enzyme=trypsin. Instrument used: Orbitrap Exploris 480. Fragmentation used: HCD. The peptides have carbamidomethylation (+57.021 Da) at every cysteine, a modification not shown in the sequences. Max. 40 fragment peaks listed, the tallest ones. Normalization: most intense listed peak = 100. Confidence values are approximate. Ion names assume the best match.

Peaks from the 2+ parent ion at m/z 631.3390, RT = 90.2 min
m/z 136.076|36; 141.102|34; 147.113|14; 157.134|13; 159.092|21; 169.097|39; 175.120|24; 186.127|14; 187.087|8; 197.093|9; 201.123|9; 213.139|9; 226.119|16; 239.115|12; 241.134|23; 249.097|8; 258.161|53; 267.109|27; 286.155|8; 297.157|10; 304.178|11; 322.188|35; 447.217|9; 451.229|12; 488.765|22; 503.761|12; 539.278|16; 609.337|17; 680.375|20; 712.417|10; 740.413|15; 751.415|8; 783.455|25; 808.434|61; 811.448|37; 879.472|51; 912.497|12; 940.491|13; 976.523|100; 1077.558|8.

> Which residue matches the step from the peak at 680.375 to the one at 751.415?
Spacing 71.040 -> alanine (A), residue mass 71.037.

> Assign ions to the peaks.
976.523 (y10); 808.434 (y8); 258.161 (a2); 879.472 (y9); 169.097 (int(PA)); 141.102 (int(PA-CO)); 175.120 (y1); 488.765 (y10^2+); 159.092 (imm(W)); 680.375 (y6); 609.337 (y5); 226.119 (int(PAG)); 297.157 (int(PAGA)); 201.123 (int(SL)); 751.415 (y7); 286.155 (b2)

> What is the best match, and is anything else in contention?
WVPAGAAFSSLR
Estimated confidence: near certain